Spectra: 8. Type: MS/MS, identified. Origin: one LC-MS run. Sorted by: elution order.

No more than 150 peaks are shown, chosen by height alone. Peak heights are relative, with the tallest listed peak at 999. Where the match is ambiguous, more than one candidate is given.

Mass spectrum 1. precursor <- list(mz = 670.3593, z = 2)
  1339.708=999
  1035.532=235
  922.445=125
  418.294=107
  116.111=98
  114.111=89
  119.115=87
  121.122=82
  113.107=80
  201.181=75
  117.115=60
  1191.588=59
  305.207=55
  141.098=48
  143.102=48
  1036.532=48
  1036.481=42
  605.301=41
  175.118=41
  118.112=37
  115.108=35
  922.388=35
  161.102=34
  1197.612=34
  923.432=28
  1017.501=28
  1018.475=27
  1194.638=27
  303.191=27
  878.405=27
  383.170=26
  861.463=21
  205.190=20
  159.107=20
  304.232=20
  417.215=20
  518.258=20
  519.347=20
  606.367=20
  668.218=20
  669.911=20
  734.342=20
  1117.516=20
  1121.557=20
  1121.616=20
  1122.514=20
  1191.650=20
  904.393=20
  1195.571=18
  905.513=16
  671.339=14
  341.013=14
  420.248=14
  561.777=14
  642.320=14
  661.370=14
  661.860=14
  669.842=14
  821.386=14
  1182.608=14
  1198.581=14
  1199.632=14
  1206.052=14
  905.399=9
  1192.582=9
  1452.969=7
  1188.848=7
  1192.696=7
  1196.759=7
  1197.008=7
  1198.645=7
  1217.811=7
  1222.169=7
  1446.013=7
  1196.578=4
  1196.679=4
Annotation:
113.11: tag reporter
114.11: tag reporter
115.11: tag reporter
116.11: tag reporter
117.12: tag reporter
118.11: tag reporter
119.12: tag reporter
121.12: tag reporter
175.12: y1
417.22: y3
418.29: b1
518.26: y4
519.35: b2
605.30: y5
606.37: b3
734.34: y6
821.39: y7
904.39: y8-H2O
905.40: y8-H2O 13C
1339.71: p
Peptide: (+304.21)-LTSESTNQR [very likely, 90%]
Formula: C47[13C]7H94N17[15N]O21
Calculated mass: 1338.7046 Da
From protein: Transmembrane emp24 domain-containing protein 4 (TMED4, Q7Z7H5)

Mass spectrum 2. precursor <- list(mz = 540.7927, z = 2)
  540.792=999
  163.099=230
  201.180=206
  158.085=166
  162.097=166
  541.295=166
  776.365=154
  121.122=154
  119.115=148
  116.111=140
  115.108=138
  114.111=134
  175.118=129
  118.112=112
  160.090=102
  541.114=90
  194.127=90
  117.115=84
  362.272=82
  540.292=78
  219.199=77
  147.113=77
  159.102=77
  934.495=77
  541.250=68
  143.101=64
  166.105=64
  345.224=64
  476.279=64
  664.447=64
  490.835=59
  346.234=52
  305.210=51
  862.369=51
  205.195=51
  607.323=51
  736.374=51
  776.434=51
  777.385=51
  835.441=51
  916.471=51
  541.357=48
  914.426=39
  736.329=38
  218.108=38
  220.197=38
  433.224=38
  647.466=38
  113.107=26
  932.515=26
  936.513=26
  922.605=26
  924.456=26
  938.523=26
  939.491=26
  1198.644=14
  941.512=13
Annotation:
113.11: tag reporter
114.11: tag reporter
115.11: tag reporter
116.11: tag reporter
117.12: tag reporter
118.11: tag reporter
119.12: tag reporter
121.12: tag reporter
175.12: y1
345.22: y3
476.28: b2
540.79: p²⁺
541.30: p²⁺ 13C
607.32: b3
736.37: b4
835.44: b5
Peptide: (+304.21)-GNMEVAR [very likely, 90%]
Formula: C37[13C]7H77N14[15N]O14S
Calculated mass: 1079.5700 Da
From protein: Charged multivesicular body protein 1b (CHMP1B, Q7LBR1)

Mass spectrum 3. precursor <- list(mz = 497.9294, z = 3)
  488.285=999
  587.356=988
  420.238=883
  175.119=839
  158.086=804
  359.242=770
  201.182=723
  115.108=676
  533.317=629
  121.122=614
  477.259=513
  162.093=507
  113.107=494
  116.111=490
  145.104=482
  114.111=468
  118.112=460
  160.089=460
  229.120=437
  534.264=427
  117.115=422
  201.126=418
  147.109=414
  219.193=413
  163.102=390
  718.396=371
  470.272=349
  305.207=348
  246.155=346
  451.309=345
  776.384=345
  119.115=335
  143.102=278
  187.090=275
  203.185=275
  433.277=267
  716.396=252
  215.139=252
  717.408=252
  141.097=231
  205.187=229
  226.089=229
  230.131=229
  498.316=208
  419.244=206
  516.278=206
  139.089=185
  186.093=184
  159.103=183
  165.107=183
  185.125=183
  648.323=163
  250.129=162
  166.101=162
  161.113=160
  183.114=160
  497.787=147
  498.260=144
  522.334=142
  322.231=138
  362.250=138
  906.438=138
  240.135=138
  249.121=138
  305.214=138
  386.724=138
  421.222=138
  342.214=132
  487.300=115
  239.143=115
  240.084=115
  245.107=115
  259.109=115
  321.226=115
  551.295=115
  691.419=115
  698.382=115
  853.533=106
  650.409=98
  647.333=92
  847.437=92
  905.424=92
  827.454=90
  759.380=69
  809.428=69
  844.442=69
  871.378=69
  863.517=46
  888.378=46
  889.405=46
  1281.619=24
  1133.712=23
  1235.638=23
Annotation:
113.11: tag reporter
114.11: tag reporter
115.11: tag reporter
116.11: tag reporter
117.12: tag reporter
118.11: tag reporter
119.12: tag reporter
121.12: tag reporter
175.12: y1
246.16: y2
305.21: cleaved tag
342.21: y3-NH3
359.24: y3
420.24: b1
470.27: y4-H2O
477.26: b2
488.29: y4
516.28: b3-H2O
587.36: y5
648.32: b4
698.38: y6-H2O
716.40: y6
776.38: b5
844.44: y7
905.42: b6
Peptide: (+304.21)-DGGNQEVEIAR [near certain, 99%]
Formula: C54[13C]7H102N19[15N]O23
Calculated mass: 1490.7632 Da
From protein: cAMP-dependent protein kinase type II-alpha regulatory subunit (PRKAR2A, P13861)

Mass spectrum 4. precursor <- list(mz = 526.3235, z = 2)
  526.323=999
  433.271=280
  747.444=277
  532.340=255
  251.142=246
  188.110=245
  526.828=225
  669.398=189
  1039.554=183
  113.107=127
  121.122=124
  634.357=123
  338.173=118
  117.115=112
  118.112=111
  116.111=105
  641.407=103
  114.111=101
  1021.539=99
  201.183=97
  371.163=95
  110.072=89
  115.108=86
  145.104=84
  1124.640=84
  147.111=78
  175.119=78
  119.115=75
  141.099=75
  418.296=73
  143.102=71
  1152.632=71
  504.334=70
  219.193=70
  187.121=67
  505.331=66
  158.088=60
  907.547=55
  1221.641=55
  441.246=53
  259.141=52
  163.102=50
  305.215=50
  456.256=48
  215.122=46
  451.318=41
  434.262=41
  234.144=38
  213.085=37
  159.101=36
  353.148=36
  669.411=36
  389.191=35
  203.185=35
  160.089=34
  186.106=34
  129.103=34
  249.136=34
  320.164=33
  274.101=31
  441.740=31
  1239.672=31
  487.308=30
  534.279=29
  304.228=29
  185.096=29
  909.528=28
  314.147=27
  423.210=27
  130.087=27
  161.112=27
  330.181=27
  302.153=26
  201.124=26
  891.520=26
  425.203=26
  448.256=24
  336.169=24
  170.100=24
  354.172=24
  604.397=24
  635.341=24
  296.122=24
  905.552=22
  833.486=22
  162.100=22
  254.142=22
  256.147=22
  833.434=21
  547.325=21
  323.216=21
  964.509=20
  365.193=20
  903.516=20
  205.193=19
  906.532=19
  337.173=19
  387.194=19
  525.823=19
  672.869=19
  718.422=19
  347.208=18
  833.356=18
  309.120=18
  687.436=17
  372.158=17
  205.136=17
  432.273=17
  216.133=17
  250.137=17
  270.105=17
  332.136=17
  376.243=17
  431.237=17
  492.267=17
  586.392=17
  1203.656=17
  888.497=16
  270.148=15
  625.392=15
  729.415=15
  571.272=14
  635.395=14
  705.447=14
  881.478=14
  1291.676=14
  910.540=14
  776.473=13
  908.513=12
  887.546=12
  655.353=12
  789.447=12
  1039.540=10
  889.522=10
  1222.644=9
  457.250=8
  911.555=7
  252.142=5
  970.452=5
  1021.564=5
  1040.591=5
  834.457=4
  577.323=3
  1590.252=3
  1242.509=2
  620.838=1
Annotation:
113.11: tag reporter
114.11: tag reporter
115.11: tag reporter
116.11: tag reporter
117.12: tag reporter
118.11: tag reporter
119.12: tag reporter
121.12: tag reporter
175.12: y1
259.14: y2-NH3
305.22: cleaved tag
330.18: y3-NH3
347.21: y3
418.30: b1
448.26: y4
505.33: b2
526.32: p²⁺
526.83: p²⁺ 13C
547.33: y5
586.39: b3-H2O
604.40: b3
634.36: y6
687.44: b4-H2O
705.45: b4
776.47: b5
Peptide: (+304.21)-LSVTATR [very likely, 90%]
Formula: C38[13C]7H82N13[15N]O14
Calculated mass: 1050.6340 Da
From protein: Cytochrome b-c1 complex subunit 2, mitochondrial (UQCRC2, P22695)

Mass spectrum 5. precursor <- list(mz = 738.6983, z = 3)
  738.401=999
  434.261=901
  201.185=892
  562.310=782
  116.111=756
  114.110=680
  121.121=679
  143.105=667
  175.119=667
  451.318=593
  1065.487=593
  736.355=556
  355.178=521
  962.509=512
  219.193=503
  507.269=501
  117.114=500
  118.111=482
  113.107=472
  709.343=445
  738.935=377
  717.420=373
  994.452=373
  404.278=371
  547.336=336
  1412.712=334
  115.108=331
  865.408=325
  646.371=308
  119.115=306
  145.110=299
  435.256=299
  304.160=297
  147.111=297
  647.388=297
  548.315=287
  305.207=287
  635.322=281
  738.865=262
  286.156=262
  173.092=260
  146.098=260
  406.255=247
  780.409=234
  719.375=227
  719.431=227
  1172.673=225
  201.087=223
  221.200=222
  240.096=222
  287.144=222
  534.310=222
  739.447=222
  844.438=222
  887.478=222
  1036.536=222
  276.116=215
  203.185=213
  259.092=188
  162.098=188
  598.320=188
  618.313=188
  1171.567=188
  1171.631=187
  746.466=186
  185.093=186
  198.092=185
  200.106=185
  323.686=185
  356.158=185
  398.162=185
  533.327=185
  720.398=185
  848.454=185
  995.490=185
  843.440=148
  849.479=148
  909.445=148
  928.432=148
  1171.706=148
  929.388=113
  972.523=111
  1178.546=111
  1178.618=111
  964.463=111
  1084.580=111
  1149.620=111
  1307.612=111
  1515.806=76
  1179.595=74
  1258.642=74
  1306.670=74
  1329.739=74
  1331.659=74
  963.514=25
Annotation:
113.11: tag reporter
114.11: tag reporter
115.11: tag reporter
116.11: tag reporter
117.11: tag reporter
118.11: tag reporter
119.12: tag reporter
121.12: tag reporter
175.12: y1
286.16: y2-NH3
406.26: a1
434.26: b1
507.27: y4
534.31: a2
562.31: b2
635.32: y5
709.34: b3
736.36: y6
844.44: b5-CH4SO
865.41: y7
994.45: y8
1065.49: y9
1331.66: b9-H2O
Peptide: (+304.21)-EQM(+15.99)AQQLAEETQGFQR [near certain, 99%]
Formula: C85[13C]7H148N27[15N]O33S
Calculated mass: 2213.0690 Da
From protein: Plectin (PLEC, Q15149)

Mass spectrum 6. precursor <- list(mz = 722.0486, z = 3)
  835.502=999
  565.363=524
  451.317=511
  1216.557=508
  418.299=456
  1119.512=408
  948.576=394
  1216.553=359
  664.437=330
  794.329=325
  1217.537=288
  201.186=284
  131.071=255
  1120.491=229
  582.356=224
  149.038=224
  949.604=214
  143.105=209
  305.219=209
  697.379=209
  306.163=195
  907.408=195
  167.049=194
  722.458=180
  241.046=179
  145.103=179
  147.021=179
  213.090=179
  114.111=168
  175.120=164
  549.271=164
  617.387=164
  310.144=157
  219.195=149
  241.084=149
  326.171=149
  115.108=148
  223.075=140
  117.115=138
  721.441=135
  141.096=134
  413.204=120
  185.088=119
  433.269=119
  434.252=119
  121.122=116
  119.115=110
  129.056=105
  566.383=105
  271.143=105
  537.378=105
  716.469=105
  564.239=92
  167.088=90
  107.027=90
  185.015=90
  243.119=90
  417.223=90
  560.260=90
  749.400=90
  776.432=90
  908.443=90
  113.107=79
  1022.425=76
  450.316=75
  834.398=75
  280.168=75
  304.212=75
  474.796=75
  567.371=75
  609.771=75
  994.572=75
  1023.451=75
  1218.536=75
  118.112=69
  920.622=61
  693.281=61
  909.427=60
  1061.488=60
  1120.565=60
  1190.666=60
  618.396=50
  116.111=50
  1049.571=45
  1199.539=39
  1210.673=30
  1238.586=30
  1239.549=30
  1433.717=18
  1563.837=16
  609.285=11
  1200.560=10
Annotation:
113.11: tag reporter
114.11: tag reporter
115.11: tag reporter
116.11: tag reporter
117.12: tag reporter
118.11: tag reporter
119.12: tag reporter
121.12: tag reporter
175.12: y1
271.14: int(VGN)
306.16: y2
326.17: int(PDI)
418.30: b1
537.38: a2
560.26: y9²⁺
564.24: y4
565.36: b2
664.44: b3
693.28: y5
794.33: y6
835.50: b5
907.41: y7
948.58: b6
1119.51: y9
1199.54: y10-NH3
1216.55: y10
Peptide: (+304.21)-LFVGNLPPDITEEEMR [near certain, 99%]
Formula: C89[13C]7H154N23[15N]O30S
Calculated mass: 2163.1189 Da
From protein: Non-POU domain-containing octamer-binding protein (NONO, Q15233)

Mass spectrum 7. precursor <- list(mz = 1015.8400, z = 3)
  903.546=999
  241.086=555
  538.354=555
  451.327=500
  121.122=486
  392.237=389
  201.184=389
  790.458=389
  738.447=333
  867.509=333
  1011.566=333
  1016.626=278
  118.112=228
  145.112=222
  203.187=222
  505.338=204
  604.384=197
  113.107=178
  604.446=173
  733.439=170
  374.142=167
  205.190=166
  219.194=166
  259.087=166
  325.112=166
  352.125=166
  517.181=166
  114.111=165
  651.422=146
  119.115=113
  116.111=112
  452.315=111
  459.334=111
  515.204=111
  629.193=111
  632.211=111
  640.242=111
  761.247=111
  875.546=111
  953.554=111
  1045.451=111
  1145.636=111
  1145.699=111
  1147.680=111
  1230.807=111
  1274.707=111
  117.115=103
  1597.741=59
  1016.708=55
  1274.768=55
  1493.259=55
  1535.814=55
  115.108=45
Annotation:
113.11: tag reporter
114.11: tag reporter
115.11: tag reporter
116.11: tag reporter
117.12: tag reporter
118.11: tag reporter
119.12: tag reporter
121.12: tag reporter
451.33: y1
505.34: b2
517.18: int(EEEE)
538.35: y2
651.42: y3
733.44: b4
790.46: b5
867.51: y5
875.55: a6
903.55: b6
1011.57: y7
1274.71: b9
Peptide: (+304.21)-SIVEGIIEEEEEDEEGSESISK(+304.21) [very likely, 90%]
Formula: C114[13C]14H209N29[15N]2O53
Calculated mass: 3044.5022 Da
From protein: Protein phosphatase methylesterase 1 (PPME1, Q9Y570)

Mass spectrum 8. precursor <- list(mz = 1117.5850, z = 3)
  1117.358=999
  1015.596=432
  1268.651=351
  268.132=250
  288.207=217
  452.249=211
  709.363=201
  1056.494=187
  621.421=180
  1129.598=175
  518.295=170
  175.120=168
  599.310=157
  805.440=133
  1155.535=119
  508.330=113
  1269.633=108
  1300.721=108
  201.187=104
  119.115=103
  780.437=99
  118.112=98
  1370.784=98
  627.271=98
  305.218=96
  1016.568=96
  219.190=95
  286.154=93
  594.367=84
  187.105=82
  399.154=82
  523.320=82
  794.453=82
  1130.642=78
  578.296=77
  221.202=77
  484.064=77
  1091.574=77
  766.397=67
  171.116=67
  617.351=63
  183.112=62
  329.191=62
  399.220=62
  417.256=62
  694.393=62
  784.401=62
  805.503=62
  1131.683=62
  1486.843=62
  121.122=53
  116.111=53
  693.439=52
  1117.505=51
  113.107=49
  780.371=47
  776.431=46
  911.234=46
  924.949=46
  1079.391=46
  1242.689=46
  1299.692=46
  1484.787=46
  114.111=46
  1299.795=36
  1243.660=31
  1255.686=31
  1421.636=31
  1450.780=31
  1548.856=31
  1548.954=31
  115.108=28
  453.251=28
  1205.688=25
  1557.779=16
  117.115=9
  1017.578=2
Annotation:
113.11: tag reporter
114.11: tag reporter
115.11: tag reporter
116.11: tag reporter
117.12: tag reporter
118.11: tag reporter
119.12: tag reporter
121.12: tag reporter
175.12: y1
288.21: y2
518.30: y4
523.32: b2
594.37: b3
617.35: y5
780.44: b5
805.44: y7
1015.60: y9
1056.49: b7
1091.57: b8-CH4SO
1242.69: y11
1268.65: b9
1370.78: y13
1484.79: y14
Peptide: (+304.21)-AFADAM(+15.99)EVIPSTLAENAGLNPISTVTELR [very likely, 90%]
Formula: C139[13C]7H240N37[15N]O49S
Calculated mass: 3349.7382 Da
From protein: T-complex protein 1 subunit delta (CCT4, P50991)

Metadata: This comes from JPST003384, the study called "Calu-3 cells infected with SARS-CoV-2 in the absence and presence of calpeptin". The sample is from Homo sapiens. Conditions of this sample: strain: Calu-3; material: cells. The proteins underwent trypsin digestion. Instrument of acquisition: TripleTOF 5600.